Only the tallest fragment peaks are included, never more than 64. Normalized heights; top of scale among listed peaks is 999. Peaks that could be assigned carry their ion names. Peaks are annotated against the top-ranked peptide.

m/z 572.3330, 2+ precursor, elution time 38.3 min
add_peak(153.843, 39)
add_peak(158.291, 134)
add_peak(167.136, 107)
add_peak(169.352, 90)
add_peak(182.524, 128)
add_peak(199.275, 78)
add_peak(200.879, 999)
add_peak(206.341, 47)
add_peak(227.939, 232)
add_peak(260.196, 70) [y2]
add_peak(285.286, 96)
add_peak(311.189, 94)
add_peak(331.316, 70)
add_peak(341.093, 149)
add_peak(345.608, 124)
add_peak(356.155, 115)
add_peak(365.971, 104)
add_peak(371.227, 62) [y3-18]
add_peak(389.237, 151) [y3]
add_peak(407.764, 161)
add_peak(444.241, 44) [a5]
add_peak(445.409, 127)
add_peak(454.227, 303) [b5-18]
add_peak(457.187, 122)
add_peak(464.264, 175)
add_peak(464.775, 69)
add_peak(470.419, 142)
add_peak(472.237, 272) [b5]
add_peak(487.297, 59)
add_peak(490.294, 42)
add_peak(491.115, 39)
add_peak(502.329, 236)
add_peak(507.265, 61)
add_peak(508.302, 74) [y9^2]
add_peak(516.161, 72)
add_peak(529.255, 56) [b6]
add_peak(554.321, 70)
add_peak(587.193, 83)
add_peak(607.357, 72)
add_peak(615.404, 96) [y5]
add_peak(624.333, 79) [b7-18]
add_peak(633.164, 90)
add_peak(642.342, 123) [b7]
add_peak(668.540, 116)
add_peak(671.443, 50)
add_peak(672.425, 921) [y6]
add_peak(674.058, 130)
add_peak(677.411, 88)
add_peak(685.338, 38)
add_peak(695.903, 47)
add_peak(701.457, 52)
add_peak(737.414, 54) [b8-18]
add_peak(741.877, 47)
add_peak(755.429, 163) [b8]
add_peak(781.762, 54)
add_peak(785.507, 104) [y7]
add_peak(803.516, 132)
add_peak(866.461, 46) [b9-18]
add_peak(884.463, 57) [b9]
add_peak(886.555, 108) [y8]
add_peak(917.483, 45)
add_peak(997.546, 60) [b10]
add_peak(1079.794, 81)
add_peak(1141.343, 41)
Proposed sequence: GAETLGLIQ[Deamidated]LK
Confidence: strong
Elemental formula: C51H90N12O17; Error: -2.8 ppm; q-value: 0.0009; Protein: Phosphoserine aminotransferase (692964, Q2F5M8); Location: 317-327; Species: Bombyx mori; Observed mass: 1142.651 Da; Residues whose order the peaks leave open: G1-A2

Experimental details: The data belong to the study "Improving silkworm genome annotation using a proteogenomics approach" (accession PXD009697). Taxonomy: Bombyx mori. Proteins extracted, separated by SDS-PAGE, in-gel digested; peptides analysed by shotgun nanoflow LC-MS/MS on an Ettan MDLC system coupled to an LTQ-Orbitrap. Digestion protease: trypsin. The peptides were measured on LTQ Orbitrap.